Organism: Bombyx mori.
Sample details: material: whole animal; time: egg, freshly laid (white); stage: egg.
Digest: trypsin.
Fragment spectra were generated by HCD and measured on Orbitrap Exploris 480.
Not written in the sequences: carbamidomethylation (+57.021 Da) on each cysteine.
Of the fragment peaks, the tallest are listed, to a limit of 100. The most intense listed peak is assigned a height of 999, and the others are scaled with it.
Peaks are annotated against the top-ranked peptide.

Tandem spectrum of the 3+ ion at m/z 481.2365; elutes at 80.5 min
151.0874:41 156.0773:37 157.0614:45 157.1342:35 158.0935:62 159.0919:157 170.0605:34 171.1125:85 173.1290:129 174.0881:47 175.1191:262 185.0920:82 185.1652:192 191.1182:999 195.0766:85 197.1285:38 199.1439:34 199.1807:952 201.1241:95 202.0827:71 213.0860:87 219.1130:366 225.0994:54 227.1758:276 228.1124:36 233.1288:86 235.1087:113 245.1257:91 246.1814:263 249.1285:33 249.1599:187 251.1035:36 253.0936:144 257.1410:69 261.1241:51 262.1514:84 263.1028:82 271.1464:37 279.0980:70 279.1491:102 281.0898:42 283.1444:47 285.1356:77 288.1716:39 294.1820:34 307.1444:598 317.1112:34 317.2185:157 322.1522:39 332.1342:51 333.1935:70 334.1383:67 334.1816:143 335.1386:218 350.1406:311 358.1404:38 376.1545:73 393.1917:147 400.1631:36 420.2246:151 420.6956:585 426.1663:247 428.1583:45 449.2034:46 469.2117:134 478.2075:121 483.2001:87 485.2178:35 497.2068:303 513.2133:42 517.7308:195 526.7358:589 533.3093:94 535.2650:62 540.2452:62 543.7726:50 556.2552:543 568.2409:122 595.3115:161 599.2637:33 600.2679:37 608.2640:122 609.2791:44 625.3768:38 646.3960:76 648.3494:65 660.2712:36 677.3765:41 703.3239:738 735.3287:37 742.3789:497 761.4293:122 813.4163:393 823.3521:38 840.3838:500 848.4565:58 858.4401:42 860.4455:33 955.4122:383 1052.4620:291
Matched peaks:
mz,ion
158.0935,y1-NH3
175.1191,y1
185.0920,int(PD-CO)
199.1807,a2
213.0860,int(PD)
225.0994,int(DH-CO)
227.1758,b2
233.1288,int(YP-CO)
245.1257,y2-NH3
253.0936,int(DH)
257.1410,int(HF-CO)
261.1241,int(YP)
262.1514,y2
285.1356,int(HF)
393.1917,y3
400.1631,int(DHF)
420.6956,y6++
478.2075,y7++
513.2133,int(YPDH)
517.7308,y8-H2O++
526.7358,y8++
556.2552,y4
599.2637,y9-H2O++
608.2640,y9++
703.3239,y5
823.3521,y6-NH3
840.3838,y6
955.4122,y7
1052.4620,y8
Interpretation: LLYPDHFYMSR, probability 99%
Chemical formula: C68H96N16O17S
Calculated monoisotopic mass: 1440.6860 Da
Precursor error: +1.2 ppm
Cleavages seen: 9 of 10
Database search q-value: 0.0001
Source protein: protein-serine/threonine phosphatase (101745024, A0A8R2CAB1)
Position in protein: 282-292
Neutral mass: 1440.688 Da
Order not fixed by the main ion series: none